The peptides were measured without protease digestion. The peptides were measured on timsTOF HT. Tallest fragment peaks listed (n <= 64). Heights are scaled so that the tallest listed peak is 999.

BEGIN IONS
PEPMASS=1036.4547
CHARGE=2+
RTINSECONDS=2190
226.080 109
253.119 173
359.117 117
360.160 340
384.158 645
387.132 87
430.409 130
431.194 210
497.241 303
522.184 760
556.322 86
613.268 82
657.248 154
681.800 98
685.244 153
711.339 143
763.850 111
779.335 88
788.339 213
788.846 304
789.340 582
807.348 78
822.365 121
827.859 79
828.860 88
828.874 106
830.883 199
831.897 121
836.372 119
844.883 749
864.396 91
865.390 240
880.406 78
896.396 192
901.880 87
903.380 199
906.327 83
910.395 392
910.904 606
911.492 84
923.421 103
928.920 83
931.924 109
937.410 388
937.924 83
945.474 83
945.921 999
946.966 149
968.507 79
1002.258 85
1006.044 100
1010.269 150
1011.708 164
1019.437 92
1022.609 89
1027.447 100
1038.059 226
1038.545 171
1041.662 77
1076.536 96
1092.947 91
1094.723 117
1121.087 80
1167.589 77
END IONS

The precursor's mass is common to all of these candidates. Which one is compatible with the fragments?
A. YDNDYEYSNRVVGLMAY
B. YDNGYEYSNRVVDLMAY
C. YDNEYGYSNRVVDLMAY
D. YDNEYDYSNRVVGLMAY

Option: C; peptide: YDNEYGYSNRVVDLMAY. Matching b and y ions: 7 for A, 9 for B, 11 for C and 9 for D.

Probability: 99%
Fragment annotation:
253.12	y2 +AY
384.16	y3 +M
497.24	y4 +L
711.34	y6 +VD
1167.59	y10
522.18	b4
685.24	b5 +Y
788.34	b13^2
844.88	b14^2 +L
910.40	b15^2 +M
945.92	b16^2 +A
779.34	b13-H2O^2
836.37	b14-NH3^2
901.88	b15-NH3^2
937.41	b16-NH3^2
657.25	a5
1027.45	precursor-H2O^2
359.12	DNE internal
360.16	DLM internal
431.19	DLMA internal
788.85	b13^2 M+1
910.90	b15^2 M+1